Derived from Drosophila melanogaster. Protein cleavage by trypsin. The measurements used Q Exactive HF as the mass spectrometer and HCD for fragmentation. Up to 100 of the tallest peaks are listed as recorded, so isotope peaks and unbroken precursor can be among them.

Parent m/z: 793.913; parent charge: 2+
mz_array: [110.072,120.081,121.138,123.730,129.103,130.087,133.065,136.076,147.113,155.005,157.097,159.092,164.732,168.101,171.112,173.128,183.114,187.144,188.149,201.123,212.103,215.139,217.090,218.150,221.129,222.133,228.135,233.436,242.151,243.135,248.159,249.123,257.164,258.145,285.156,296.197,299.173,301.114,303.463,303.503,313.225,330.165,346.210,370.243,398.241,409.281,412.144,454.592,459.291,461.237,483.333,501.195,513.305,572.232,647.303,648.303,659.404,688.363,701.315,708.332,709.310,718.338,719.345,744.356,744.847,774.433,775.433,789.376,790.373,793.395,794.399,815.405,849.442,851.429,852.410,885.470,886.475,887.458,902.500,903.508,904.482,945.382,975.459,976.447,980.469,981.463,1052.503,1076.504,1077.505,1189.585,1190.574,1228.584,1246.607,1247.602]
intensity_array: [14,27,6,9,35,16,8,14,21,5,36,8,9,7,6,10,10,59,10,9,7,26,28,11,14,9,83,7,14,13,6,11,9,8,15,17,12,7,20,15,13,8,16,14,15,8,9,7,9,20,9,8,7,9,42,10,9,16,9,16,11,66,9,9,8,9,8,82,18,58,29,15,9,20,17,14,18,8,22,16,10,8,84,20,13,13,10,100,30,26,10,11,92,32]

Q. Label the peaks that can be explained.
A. 147.113 is y1, 218.150 is y2, 461.237 is y4, 647.303 is y6, 718.338 is y7, 789.376 is y8, 975.459 is y9, 1076.504 is y10, 1189.585 is y11, 1246.607 is y12, 157.097 is b2, 228.135 is b3, 398.241 is b5, 130.087 is y1-NH3, 201.123 is y2-NH3, 330.165 is y3-NH3, 701.315 is y7-NH3, 129.103 is a2, 370.243 is a5, 171.112 is int(VA), 242.151 is int(ALG), 301.114 is int(GEN), 159.092 is imm W, 648.303 is y6 isotope, 719.345 is y7 isotope, 790.373 is y8 isotope, 1077.505 is y10 isotope, 1247.602 is y12 isotope

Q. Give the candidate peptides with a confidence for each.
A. GVALGLTWAAGENEAK
Confidence: confident
Apparently also in the isolation window: TIDFDM(+15.99)AESM(+15.99)NSVQDLSLAQK/3 at m/z 792.36, with 215.139 is b2, 346.210 is y3, 459.291 is y4, 774.433 is y7, 902.500 is y8